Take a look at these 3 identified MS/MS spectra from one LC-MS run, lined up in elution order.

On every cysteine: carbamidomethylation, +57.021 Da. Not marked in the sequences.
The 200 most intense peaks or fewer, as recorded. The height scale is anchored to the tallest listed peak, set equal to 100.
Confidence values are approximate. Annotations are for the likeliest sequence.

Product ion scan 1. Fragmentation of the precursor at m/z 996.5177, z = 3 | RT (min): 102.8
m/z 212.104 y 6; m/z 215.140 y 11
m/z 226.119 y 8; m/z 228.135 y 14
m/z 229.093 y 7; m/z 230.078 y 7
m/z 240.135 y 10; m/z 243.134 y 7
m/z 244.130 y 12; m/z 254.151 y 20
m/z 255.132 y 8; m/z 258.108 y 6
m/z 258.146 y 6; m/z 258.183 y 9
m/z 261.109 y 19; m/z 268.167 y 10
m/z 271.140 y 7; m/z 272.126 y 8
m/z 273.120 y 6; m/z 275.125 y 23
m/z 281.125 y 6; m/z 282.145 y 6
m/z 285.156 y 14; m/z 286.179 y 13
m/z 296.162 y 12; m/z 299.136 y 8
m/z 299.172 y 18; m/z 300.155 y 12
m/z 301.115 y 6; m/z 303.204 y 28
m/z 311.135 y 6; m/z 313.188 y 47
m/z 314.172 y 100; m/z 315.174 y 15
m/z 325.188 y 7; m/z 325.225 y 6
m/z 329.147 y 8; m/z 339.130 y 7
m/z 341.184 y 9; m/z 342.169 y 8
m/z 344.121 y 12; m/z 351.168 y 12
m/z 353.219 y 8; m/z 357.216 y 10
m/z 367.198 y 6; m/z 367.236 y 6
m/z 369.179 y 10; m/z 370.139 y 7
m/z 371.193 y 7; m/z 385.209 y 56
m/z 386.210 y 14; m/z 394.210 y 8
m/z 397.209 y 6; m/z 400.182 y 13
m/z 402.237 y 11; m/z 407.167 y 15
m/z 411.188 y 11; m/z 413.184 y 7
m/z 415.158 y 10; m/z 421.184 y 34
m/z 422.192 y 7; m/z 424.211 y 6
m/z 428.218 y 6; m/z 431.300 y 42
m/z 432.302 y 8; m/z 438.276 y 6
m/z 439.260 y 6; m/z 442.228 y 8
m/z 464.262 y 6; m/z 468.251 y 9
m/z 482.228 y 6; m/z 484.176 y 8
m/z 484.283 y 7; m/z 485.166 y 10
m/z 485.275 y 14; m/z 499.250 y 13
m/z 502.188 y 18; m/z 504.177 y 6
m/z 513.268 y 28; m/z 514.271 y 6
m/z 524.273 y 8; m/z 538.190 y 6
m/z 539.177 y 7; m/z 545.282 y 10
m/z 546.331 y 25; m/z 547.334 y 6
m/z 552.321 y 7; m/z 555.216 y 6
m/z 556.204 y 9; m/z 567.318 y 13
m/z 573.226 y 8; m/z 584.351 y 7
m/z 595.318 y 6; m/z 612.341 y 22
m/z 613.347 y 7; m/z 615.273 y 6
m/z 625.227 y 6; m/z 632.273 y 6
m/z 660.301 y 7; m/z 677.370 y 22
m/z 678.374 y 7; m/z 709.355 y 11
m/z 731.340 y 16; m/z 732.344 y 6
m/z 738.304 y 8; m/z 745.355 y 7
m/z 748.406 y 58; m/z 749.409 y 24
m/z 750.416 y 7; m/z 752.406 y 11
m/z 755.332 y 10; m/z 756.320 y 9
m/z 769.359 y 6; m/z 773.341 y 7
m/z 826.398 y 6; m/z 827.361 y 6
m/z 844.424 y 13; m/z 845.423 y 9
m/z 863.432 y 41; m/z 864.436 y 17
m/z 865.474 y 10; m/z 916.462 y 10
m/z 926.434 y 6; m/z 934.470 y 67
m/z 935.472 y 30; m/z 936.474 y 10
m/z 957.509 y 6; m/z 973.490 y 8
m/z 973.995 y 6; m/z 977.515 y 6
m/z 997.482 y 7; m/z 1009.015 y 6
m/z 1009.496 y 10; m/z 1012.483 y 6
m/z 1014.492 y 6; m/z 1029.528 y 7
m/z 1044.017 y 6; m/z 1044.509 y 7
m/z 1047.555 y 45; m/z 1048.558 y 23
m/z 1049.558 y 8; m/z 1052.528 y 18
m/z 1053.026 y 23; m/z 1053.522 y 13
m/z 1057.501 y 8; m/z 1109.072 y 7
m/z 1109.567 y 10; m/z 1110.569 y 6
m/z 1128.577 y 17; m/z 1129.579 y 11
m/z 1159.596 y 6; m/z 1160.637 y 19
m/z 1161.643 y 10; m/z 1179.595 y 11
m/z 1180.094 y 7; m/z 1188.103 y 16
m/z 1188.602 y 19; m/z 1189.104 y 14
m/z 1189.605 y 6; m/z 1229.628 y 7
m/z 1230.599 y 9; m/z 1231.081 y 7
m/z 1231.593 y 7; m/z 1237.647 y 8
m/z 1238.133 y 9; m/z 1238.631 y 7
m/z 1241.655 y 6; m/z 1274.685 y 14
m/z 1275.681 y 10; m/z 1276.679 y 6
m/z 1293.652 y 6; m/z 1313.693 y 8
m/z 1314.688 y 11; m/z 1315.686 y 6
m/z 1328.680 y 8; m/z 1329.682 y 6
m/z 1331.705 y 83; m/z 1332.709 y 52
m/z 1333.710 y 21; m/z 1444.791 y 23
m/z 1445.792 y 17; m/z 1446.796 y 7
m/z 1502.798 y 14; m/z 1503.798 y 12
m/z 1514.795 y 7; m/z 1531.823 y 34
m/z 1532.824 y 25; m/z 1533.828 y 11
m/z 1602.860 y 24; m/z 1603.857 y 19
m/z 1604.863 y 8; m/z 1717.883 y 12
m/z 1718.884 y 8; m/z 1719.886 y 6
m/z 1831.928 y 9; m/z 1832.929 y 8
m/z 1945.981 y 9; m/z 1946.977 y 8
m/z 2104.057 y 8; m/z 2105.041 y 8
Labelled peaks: int. TI at 215.14 | int. QV at 228.14 | int. NN at 229.09 | int. ND at 230.08 | int. VGT-H2O at 240.14 | int. EI at 243.13 | int. DK at 244.13 | int. ADA at 258.11 | int. VGT at 258.15 | int. SAN at 273.12 | int. QVG at 285.16 | a3 at 286.18 | b3-H2O at 296.16 | int. AQV at 299.17 | int. LAD at 300.16 | int. NDA at 301.12 | y3 at 303.20 | int. IAQ at 313.19 | b3 at 314.17 | b3+i at 315.17 | int. NND at 344.12 | a4 at 357.22 | b4-H2O at 367.20 | int. LADA at 371.19 | b4 at 385.21 | b4+i at 386.21 | int. ANND at 415.16 | y4 at 431.30 | y4+i at 432.30 | a5 at 485.28 | b5 at 513.27 | b5+i at 514.27 | y5 at 546.33 | y5+i at 547.33 | b6-NH3 at 595.32 | b6 at 612.34 | b6+i at 613.35 | y6 at 677.37 | y6+i at 678.37 | y7 at 748.41 | y7+i at 749.41 | y7+2i at 750.42 | y8 at 863.43 | y8+i at 864.44 | b9-H2O at 865.47 | y18(2+) at 916.46 | y9 at 934.47 | y9+i at 935.47 | y9+2i at 936.47 | y19(2+) at 973.49 | y19(2+)+i at 974.00 | y20(2+) at 1009.02 | y21-NH3(2+) at 1044.02 | y10 at 1047.56 | y10+i at 1048.56 | y10+2i at 1049.56 | y21(2+) at 1052.53 | y21(2+)+i at 1053.03 | y21(2+)+2i at 1053.52 | y22(2+) at 1109.07 | y22(2+)+i at 1109.57 | y23(2+) at 1159.60 | y11 at 1160.64 | y11+i at 1161.64 | y24-NH3(2+) at 1179.60 | y24-NH3(2+)+i at 1180.09 | y24(2+) at 1188.10 | y24(2+)+i at 1188.60 | y24(2+)+2i at 1189.10 | y24(2+)+3i at 1189.61 | y25(2+) at 1237.65 | y12 at 1274.69 | y12+i at 1275.68 | y12+2i at 1276.68 | y13-H2O at 1313.69 | y13-NH3 at 1314.69 | y13-NH3+i at 1315.69 | y27-NH3(2+) at 1328.68 | y13 at 1331.71 | y13+i at 1332.71 | y13+2i at 1333.71 | y14 at 1444.79 | y14+i at 1445.79 | y14+2i at 1446.80 | y15-NH3 at 1514.80 | y15 at 1531.82 | y15+i at 1532.82 | y15+2i at 1533.83 | y16 at 1602.86 | y16+i at 1603.86 | y16+2i at 1604.86 | y17 at 1717.88 | y17+i at 1718.88 | y17+2i at 1719.89 | y18 at 1831.93 | y18+i at 1832.93 | y19 at 1945.98 | y19+i at 1946.98 | y21 at 2104.06
Putative peptide: AEIAQVGTISANNDASIGNLLADAMDKVGK via the M+1 peak
ID confidence: 0.99
Other possibilities: n/a

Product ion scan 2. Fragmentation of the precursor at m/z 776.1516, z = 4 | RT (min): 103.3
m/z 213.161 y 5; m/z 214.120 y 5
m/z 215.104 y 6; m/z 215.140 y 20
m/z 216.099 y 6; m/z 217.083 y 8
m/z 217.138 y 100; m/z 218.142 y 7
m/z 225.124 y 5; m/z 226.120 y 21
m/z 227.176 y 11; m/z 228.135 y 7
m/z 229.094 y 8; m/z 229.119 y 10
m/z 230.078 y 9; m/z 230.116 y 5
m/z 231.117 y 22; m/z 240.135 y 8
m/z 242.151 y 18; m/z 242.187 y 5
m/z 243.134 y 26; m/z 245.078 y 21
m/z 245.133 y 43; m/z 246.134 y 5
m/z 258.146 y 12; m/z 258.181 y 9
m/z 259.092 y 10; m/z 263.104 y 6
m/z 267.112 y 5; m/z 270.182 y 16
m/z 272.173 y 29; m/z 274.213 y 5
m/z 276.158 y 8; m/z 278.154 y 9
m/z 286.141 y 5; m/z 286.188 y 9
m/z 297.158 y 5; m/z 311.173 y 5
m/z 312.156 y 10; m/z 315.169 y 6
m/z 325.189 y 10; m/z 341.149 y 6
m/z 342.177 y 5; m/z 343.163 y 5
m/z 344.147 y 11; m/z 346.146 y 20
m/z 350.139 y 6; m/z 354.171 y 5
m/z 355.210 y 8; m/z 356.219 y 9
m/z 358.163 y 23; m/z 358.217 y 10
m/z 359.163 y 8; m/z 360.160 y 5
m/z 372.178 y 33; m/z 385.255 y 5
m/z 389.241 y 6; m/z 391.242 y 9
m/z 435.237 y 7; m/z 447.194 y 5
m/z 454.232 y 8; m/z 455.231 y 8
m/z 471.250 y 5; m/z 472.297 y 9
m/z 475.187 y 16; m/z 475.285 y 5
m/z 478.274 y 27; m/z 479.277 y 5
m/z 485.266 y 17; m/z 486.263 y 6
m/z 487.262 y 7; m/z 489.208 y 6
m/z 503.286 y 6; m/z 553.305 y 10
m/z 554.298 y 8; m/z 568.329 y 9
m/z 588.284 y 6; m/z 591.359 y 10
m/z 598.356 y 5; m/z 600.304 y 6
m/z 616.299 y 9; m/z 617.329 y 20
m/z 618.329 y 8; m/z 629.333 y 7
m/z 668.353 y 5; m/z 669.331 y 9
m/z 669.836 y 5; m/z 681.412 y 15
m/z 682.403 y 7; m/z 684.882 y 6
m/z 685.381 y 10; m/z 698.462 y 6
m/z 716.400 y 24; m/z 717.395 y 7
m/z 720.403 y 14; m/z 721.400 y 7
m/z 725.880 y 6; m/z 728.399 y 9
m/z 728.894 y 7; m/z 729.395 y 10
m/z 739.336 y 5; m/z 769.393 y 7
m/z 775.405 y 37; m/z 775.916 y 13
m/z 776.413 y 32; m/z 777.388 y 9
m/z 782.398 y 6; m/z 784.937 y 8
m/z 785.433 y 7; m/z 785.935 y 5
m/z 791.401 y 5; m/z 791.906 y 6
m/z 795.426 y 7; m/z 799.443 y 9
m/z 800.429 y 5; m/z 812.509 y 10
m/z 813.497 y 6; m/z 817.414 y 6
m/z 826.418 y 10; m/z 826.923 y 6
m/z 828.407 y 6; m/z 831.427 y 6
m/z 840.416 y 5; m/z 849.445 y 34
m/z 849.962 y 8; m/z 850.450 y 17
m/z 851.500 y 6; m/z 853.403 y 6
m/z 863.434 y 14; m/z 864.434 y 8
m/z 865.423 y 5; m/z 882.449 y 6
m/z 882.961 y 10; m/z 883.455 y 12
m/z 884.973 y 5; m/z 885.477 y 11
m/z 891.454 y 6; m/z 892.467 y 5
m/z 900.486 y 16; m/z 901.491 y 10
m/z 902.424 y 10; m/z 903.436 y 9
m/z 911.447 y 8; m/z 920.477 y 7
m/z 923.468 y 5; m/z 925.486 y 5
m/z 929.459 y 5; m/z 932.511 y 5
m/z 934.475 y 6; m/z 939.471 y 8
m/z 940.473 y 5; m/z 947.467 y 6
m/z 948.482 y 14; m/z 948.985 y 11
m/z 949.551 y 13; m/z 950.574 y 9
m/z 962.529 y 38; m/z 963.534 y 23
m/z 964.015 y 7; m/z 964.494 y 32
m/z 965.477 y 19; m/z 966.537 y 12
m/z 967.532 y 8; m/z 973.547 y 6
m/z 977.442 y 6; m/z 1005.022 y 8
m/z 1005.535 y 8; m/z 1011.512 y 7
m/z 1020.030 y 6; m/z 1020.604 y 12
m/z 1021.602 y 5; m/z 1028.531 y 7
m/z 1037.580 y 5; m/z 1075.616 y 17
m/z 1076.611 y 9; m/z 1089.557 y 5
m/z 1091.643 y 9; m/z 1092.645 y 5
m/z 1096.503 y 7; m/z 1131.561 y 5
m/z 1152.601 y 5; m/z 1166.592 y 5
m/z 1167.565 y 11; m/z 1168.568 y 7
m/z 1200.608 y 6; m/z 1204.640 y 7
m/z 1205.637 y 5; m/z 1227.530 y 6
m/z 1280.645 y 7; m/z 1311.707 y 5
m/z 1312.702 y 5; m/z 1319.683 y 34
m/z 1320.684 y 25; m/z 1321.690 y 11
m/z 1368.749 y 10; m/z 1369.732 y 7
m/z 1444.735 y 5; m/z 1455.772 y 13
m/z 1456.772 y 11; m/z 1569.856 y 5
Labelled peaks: a2 at 217.14 | a2+i at 218.14 | b2 at 245.13 | b2+i at 246.13 | y2-H2O at 258.15 | y2 at 276.16 | int. LSN-H2O at 297.16 | int. LSN at 315.17 | int. NNI at 342.18 | int. LEE-H2O at 354.17 | int. LLE at 356.22 | b3 at 358.22 | int. LEE at 372.18 | y3 at 389.24 | int. LLEE at 485.27 | y4-NH3 at 486.26 | b4 at 487.26 | y4 at 503.29 | y5-NH3 at 600.30 | b5 at 616.30 | y5 at 617.33 | y5+i at 618.33 | y6 at 716.40 | b6 at 729.40 | b13-H2O(2+) at 782.40 | b13(2+) at 791.40 | b13(2+)+i at 791.91 | y7 at 863.43 | y7+i at 864.43 | b15-H2O(2+) at 882.45 | b15(2+) at 891.45 | y8-CH4SO at 900.49 | y8-CH4SO+i at 901.49 | b16-H2O(2+) at 939.47 | y8-NH3 at 947.47 | b16(2+) at 948.48 | b16(2+)+i at 948.99 | y8 at 964.49 | b17(2+) at 1005.02 | y11 at 1319.68 | y11+i at 1320.68 | y11+2i at 1321.69 | b12 at 1444.74
Putative peptide: MLLEEILKSEEEHLSNLQTM(ox)VNNIEK via the M+1 peak
ID confidence: 0.99
Other possibilities: n/a

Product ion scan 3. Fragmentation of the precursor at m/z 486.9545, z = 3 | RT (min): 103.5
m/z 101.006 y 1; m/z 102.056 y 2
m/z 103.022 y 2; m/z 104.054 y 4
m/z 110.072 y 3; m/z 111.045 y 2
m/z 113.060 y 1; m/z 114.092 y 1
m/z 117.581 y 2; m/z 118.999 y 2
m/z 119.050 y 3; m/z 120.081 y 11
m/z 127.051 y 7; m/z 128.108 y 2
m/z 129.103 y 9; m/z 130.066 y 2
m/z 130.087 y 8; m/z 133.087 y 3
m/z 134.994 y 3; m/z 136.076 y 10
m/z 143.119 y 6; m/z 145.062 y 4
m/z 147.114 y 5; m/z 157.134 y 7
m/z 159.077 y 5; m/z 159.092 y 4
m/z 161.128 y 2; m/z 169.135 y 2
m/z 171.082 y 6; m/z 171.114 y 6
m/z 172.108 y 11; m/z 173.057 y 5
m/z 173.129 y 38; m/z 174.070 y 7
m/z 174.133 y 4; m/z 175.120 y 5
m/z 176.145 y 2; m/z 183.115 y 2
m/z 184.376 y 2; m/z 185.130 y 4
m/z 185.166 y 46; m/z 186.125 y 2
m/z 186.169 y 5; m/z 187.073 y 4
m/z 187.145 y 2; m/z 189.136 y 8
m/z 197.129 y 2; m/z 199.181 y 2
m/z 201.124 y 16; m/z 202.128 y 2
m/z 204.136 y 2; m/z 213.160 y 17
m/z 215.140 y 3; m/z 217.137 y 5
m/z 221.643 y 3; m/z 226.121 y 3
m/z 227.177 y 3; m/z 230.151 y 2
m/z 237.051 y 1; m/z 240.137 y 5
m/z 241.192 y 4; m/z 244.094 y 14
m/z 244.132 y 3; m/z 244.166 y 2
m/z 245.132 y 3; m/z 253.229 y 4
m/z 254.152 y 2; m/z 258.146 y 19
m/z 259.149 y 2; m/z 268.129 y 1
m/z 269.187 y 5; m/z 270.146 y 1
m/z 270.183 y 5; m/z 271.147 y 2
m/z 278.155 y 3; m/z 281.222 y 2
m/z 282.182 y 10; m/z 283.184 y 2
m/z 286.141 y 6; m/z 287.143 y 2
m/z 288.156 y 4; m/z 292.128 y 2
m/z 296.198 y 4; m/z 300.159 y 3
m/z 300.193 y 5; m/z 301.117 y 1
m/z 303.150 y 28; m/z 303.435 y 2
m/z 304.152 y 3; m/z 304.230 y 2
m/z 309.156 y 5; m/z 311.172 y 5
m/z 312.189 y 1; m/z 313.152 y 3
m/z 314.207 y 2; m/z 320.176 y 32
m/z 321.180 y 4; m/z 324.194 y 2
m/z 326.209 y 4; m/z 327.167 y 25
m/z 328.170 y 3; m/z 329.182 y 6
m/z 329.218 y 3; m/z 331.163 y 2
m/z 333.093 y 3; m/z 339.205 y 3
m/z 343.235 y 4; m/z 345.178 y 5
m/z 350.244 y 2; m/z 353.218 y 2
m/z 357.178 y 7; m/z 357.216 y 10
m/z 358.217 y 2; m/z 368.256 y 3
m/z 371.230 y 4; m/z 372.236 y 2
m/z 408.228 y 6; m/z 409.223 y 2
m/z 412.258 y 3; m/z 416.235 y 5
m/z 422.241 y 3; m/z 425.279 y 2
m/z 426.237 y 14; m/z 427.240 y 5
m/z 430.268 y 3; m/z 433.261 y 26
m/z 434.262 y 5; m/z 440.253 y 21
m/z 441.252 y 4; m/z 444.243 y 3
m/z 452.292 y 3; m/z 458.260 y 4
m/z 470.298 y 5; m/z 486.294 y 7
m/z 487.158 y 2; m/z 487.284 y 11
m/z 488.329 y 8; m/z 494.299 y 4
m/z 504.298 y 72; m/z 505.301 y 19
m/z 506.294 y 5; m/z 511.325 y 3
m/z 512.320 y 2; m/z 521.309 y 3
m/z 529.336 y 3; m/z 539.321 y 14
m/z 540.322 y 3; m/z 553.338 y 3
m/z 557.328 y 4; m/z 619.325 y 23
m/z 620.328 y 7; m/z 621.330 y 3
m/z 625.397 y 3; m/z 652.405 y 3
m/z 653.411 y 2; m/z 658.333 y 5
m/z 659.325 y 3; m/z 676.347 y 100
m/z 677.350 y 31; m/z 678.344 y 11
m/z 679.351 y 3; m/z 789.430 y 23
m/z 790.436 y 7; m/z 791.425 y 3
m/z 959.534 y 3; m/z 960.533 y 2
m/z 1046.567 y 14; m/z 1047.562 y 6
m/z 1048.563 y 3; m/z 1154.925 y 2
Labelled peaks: immonium M at 104.05 | int. SG-H2O at 127.05 | int. GL-CO at 143.12 | int. SG at 145.06 | int. AI-CO at 157.13 | int. DA-CO at 159.08 | int. GL at 171.11 | y1-NH3 at 172.11 | int. GD at 173.06 | int. LS-CO at 173.13 | int. LS-CO+i at 174.13 | int. LS-H2O at 183.12 | int. AI at 185.13 | a2 at 185.17 | a2+i at 186.17 | int. DA at 187.07 | y1 at 189.14 | int. LL-CO at 199.18 | int. LS at 201.12 | int. LS+i at 202.13 | b2 at 213.16 | y3(2+) at 217.14 | int. LL at 227.18 | int. ISG-H2O at 240.14 | int. GDA at 244.09 | int. IM at 245.13 | int. ISG at 258.15 | int. ISG+i at 259.15 | int. SIS-H2O at 270.15 | b3-H2O at 282.18 | b3-H2O+i at 283.18 | int. LGD at 286.14 | int. LGD+i at 287.14 | int. SIS at 288.16 | int. LSI-H2O at 296.20 | int. DAI at 300.16 | b3 at 300.19 | y2-NH3 at 303.15 | y2-NH3+i at 304.15 | int. LSI at 314.21 | y2 at 320.18 | y2+i at 321.18 | int. SISG at 345.18 | int. LGDA at 357.18 | int. ISGL at 371.23 | int. ISGL+i at 372.24 | y3-NH3 at 416.24 | y3 at 433.26 | y3+i at 434.26 | y4 at 504.30 | y4+i at 505.30 | a6 at 529.34 | b6-H2O at 539.32 | b6-H2O+i at 540.32 | b6 at 557.33 | y5 at 619.33 | y5+i at 620.33 | y5+2i at 621.33 | b7-H2O at 652.41 | b7-H2O+i at 653.41 | y6-H2O at 658.33 | y6-NH3 at 659.33 | y6 at 676.35 | y6+i at 677.35 | y7 at 789.43 | y7+i at 790.44 | y9 at 959.53 | y9+i at 960.53 | y10 at 1046.57 | y10+i at 1047.56 | y10+2i at 1048.56
Putative peptide: VLSISGLLGDAIMR(me)
ID confidence: 0.90
Other possibilities: n/a

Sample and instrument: Species in the dataset: Candidatus Kuenenia stuttgartensis and Candidatus Brocadia sapporoensis. Bead-beating lysis, TCA precipitation, reduction/alkylation, trypsin digestion, HLB desalting, optional ZIC glycopeptide enrichment or in-gel digestion; nanoLC C18 on Q Exactive Plus, DDA top10 (MS2 17K or 140K resolution). Sample details: material: enrichment culture biomass. The proteins underwent trypsin digestion. Fragmentation method: HCD.